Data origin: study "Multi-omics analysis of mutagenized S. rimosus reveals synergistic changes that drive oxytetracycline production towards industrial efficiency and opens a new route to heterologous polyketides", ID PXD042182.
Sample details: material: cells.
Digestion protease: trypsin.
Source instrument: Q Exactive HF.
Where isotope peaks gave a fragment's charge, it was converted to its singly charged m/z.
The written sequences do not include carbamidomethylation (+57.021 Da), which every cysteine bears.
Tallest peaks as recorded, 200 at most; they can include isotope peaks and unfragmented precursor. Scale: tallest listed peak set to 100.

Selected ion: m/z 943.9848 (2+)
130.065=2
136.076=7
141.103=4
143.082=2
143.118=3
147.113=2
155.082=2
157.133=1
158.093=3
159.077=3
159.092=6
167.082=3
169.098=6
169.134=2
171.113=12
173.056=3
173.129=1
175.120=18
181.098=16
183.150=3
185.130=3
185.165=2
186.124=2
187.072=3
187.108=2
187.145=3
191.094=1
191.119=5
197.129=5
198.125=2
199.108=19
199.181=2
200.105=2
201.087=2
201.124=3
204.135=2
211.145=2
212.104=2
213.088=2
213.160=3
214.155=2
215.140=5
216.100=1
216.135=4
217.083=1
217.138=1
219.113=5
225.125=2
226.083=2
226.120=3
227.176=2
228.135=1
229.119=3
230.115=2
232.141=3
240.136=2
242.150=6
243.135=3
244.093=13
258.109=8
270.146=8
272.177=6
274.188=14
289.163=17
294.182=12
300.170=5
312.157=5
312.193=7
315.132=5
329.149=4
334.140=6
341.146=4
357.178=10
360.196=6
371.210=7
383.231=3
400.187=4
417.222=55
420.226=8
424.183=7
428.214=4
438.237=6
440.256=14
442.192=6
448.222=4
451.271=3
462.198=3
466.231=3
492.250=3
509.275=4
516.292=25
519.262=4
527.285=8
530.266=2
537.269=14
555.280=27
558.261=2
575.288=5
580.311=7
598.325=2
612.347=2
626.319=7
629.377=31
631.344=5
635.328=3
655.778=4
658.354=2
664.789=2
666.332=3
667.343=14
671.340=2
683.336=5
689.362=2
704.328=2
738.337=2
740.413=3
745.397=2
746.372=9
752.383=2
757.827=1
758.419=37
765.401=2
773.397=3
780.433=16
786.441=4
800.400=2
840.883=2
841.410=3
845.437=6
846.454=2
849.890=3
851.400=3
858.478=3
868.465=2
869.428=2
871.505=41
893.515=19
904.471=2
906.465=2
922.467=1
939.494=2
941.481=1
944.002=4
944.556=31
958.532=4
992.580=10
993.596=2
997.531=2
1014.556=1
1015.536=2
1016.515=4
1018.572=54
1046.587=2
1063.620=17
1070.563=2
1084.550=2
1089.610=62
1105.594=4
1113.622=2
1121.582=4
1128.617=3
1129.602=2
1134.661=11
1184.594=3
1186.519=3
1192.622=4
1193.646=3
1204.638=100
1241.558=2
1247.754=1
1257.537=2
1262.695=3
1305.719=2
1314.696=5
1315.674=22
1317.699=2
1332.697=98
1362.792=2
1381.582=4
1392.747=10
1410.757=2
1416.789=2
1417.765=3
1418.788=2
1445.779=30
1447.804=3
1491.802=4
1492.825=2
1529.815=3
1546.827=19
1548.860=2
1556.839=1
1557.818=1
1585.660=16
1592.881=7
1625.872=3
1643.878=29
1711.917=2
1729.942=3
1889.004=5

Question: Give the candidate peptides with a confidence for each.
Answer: GDAPTLQDAFLELVGAGGR, 99%

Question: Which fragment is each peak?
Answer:
141.103 → AP-CO internal
158.093 → y1-NH3
159.077 → DA-CO internal
169.098 → AP internal
171.113 → PT-CO internal
173.056 → b2
175.120 → y1
181.098 → PT-H2O internal
185.165 → LV-CO internal
187.072 → DA internal
187.145 → TL-CO internal
191.119 → AF-CO internal
197.129 → TL-H2O internal
199.108 → PT internal
213.160 → LV internal
214.155 → LQ-CO internal
215.140 → TL internal
216.100 → a3
219.113 → AF internal
225.125 → LE-H2O internal
226.083 → b3-H2O
228.135 → VGA internal
232.141 → y2
242.150 → LQ internal
243.135 → LE internal
244.093 → b3
270.146 → APT internal
289.163 → y3
294.182 → PTL-H2O internal
312.193 → PTL internal
315.132 → QDA internal
334.140 → DAF internal
341.146 → b4
357.178 → LQD internal
360.196 → y4
383.231 → APTL internal
417.222 → y5
424.183 → b5-H2O
428.214 → LQDA internal
442.192 → b5
462.198 → QDAF internal
516.292 → y6
527.285 → a6
537.269 → b6-H2O
555.280 → b6
612.347 → y7-NH3
626.319 → PTLQDA internal
629.377 → y7
683.336 → b7
740.413 → y8-H2O
758.419 → y8
765.401 → y15-NH3^2+
851.400 → b9-H2O
871.505 → y9
906.465 → y18-H2O^2+
1018.572 → y10
1089.610 → y11
1204.638 → y12
1314.696 → y13-H2O
1315.674 → y13-NH3
1332.697 → y13
1445.779 → y14
1529.815 → y15-NH3
1546.827 → y15
1625.872 → y16-H2O
1643.878 → y16

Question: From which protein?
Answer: Daunorubicin/doxorubicin resistance ATP-binding protein DrrA (drrA6, A0ABY3YZZ7), residues 252 to 270.

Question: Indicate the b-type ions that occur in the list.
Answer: b2, b3, b4, b5, b6 and b7.

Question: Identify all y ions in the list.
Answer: y1, y2, y3, y4, y5, y6, y7, y8, y9, y10, y11, y12, y13, y14, y15 and y16.

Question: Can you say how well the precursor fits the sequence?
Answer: m/z (calc) = 943.9840; error = +0.9 ppm.